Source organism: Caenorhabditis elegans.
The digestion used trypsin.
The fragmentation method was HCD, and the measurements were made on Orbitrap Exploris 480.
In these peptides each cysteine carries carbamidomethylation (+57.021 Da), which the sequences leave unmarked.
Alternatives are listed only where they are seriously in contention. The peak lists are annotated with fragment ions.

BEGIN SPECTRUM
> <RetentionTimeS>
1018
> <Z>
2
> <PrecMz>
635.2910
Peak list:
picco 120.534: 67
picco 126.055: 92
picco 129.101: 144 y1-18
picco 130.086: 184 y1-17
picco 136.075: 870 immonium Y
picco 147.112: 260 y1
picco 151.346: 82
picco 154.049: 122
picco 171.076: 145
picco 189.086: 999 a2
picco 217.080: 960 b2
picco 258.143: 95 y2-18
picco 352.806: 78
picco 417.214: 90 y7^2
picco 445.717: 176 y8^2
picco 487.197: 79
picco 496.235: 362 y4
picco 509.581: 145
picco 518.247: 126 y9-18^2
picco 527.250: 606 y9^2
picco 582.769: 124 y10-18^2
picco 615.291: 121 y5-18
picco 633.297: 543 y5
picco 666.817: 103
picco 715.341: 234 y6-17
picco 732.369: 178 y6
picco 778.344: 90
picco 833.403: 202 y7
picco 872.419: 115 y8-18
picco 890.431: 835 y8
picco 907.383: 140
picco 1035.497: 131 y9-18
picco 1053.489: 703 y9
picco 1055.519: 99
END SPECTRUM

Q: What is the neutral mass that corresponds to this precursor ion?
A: The value is 1268.567 Da, the product of (m/z − 1.00728) and 2.

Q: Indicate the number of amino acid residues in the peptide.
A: It contains 11 residues.

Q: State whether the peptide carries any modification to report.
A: No modifications to list.

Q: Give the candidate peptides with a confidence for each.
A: SEYGTVHGYEK
Confidence: 0.99

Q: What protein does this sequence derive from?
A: Cathepsin Z-1 (cpz-1, G5EGP8), residues 194 to 204.

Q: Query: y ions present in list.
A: y1, y4, y5, y6, y7, y8 and y9.